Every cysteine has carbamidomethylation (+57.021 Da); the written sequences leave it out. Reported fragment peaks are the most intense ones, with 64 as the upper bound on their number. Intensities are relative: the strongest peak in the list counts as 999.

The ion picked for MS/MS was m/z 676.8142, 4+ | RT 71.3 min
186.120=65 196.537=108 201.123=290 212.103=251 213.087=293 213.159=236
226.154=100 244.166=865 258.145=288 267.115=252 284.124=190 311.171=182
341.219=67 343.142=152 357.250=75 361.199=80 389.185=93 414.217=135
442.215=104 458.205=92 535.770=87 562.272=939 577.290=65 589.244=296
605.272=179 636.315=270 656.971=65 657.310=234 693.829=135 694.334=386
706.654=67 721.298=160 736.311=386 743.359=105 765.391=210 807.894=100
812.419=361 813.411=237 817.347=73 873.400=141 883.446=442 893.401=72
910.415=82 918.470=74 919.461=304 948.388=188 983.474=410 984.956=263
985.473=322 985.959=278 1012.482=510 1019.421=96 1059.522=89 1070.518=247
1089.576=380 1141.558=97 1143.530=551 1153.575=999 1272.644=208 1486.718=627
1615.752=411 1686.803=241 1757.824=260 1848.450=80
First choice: MPNVM[Oxidation]FPDAAEVDKMEAHLSNWR
Match probability: 85%
Runners-up: M[Oxidation]PNVMFPDAAEVDKMEAHLSNWR (10%)
The peaks do not settle the modification site.
Matched intensity: 38%; Bonds covered: 16 of 22; Source protein: Zn(2)-C6 fungal-type domain-containing protein (SMACR_06700, A0A8S8ZPU2); Residues: 426-448; Species: Sordaria macrospora; Order not shown by the fragments: M1-N3, P7-D8, H18-L19, S20-N21, W22-R23
Annotation (best match): 284.124 = internal-PDA, 311.171 = internal-PNV, 343.142 = b3, 361.199 = y2, 389.185 = internal-KME, 414.217 = a4, 442.215 = b4, 458.205 = y3-NH3, 562.272 = y4, 589.244 = b5, 605.272 = internal-PNVM[Oxidation]F, 636.315 = y10 2+, 656.971 = y17 3+, 693.829 = y11 2+, 736.311 = b6, 743.359 = y12 2+, 807.894 = y13 2+, 812.419 = y6, 883.446 = y7, 948.388 = b8, 984.956 = y17 2+, 1012.482 = y8, 1019.421 = b9, 1143.530 = y9

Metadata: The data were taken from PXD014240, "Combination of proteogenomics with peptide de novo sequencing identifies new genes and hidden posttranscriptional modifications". The sample was prepared from Sordaria macrospora. Experimental condition: strain: R19027 (wild type); genotype: wild type; genome: PRJNA391581; material: mycelium; time: 7 days; medium: BMM liquid medium; method: trypsin digestion, pH 8. Proteins were proteolysed with trypsin.